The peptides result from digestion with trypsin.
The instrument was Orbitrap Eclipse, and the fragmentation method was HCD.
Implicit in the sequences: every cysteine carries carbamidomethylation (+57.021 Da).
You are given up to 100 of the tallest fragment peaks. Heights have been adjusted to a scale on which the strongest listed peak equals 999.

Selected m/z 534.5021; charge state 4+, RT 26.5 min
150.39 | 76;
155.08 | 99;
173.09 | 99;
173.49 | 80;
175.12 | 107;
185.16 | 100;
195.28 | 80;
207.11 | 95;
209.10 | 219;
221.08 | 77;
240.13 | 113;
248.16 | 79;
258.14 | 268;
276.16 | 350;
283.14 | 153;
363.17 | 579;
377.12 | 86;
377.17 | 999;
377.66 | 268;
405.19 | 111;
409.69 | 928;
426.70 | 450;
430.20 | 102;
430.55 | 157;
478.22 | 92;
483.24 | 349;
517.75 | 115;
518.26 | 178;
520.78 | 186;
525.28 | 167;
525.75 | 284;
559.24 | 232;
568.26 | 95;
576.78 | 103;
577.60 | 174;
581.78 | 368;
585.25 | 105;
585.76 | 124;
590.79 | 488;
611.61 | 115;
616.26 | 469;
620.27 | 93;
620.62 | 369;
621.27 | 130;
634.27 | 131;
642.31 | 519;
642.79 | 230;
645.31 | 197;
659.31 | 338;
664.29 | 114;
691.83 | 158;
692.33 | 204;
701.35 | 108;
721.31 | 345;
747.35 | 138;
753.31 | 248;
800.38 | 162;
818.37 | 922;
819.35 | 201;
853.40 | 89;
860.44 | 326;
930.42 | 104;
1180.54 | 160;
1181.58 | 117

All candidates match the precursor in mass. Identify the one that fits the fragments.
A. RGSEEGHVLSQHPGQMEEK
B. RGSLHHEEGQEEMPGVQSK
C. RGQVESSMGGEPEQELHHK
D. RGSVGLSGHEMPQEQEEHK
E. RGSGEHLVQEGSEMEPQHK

A = RGSEEGHVLSQHPGQMEEK. Counting the matched b and y ions gives 23 for A, 1 for B, 0 for C, 1 for D and 0 for E.

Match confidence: 0.99
Fragment annotation: int. PG = 155.08, y2-H2O = 258.14, y2 = 276.16, int. PGQ = 283.14, b7²⁺ = 377.17, y3 = 405.19, y7²⁺ = 409.69, b8²⁺ = 426.70, b4 = 430.20, y8²⁺ = 478.22, b9²⁺ = 483.24, b10-H2O²⁺ = 517.75, b10-NH3²⁺ = 518.26, b5 = 559.24, b16³⁺ = 577.60, b11-H2O²⁺ = 581.78, y10²⁺ = 585.76, b11²⁺ = 590.79, b6 = 616.26, b17³⁺ = 620.62, y11²⁺ = 642.31, b12²⁺ = 659.31, y5 = 664.29, y12²⁺ = 691.83, y12²⁺ iso1 = 692.33, y6 = 721.31, b7 = 753.31, b15²⁺ = 800.38, y7 = 818.37, y15²⁺ = 853.40, b17²⁺ = 930.42, b11 = 1180.54